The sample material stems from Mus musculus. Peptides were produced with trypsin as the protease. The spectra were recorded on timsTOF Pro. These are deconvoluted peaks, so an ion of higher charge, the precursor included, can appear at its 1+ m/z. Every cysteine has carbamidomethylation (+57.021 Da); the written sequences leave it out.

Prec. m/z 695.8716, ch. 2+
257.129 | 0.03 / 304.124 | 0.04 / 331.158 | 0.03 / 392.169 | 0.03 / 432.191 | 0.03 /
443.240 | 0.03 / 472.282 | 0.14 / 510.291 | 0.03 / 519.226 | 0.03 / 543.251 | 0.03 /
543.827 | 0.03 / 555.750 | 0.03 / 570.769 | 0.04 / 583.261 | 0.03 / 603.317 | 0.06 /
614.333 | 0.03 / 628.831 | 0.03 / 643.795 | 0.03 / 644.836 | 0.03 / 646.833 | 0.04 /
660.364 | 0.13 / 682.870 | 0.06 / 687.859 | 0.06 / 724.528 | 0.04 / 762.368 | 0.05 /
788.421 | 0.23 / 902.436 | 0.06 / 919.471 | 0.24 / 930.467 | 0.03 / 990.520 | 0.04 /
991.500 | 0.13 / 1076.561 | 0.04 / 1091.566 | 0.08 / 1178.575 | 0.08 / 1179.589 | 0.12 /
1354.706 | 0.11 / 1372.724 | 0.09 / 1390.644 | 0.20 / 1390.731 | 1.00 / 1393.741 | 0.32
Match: VLSTAMQGDVK[hydroxyisobutyryl]R (0.90)
PTMs: hydroxyisobutyrylation on K11
Molecular formula: C58H103N17O20S
Monoisotopic mass: 1389.7286 Da
Mass error: +0.0 ppm
Backbone bonds with an ion: 6 of 11
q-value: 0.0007
Neutral mass: 1389.729 Da
Specificity: one end was not made by the enzyme
Order not fixed by the main ion series: V1-L2, G8-R12
Peak annotations: 1390.731 [precursor] | 919.471 [y7] | 788.421 [y6] | 472.282 [b5] | 660.364 [y5] | 1179.589 [y10 M+1] | 1178.575 [y10] | 1091.566 [y9] | 902.436 [y7-NH3] | 603.317 [b6] | 990.520 [y8] | 432.191 [int TAMQ]